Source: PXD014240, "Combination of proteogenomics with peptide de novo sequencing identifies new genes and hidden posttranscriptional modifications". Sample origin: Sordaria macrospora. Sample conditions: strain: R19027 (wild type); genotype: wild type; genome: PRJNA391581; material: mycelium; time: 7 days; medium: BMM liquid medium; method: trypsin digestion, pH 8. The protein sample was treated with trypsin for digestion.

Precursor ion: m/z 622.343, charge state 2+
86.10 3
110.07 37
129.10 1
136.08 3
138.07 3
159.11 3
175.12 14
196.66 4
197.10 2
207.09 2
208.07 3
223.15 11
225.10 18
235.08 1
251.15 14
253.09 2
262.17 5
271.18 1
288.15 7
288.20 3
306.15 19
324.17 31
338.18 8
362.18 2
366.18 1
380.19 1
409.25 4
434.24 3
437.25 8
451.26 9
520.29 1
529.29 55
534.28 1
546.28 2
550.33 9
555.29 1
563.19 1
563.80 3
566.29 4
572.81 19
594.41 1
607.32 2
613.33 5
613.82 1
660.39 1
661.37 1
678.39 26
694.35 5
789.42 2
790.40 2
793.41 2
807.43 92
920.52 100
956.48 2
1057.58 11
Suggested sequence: VSHLEQVYIR - almost certain
Formula: C56H90N16O16; Bonds covered: 9 of 9; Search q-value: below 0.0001; Species: Sordaria macrospora; Precursor neutral mass: 1242.671 Da; Residues whose order the peaks leave open: none
Matched peaks: 86.10 immonium L/I, 110.07 immonium H, 136.08 immonium Y, 159.11 a(2), 175.12 y(1), 197.10 internal SH-28, 207.09 internal SH-18, 223.15 internal HL-28, 225.10 internal SH, 251.15 internal HL, 271.18 y(2)-17, 288.20 y(2), 306.15 b(3)-18, 324.17 b(3), 338.18 internal SHL, 362.18 internal HLE-18, 380.19 internal HLE, 409.25 a(4), 434.24 y(3)-17, 437.25 b(4), 451.26 y(3), 520.29 y(8)-18(2+), 529.29 y(8)(2+), 550.33 y(4), 563.80 y(9)-18(2+), 566.29 b(5), 572.81 y(9)(2+), 613.33 p-18(2+), 613.82 p-17(2+), 661.37 y(5)-17, 678.39 y(5), 694.35 b(6), 789.42 y(6)-18, 790.40 y(6)-17, 793.41 b(7), 807.43 y(6), 920.52 y(7), 956.48 b(8), 1057.58 y(8)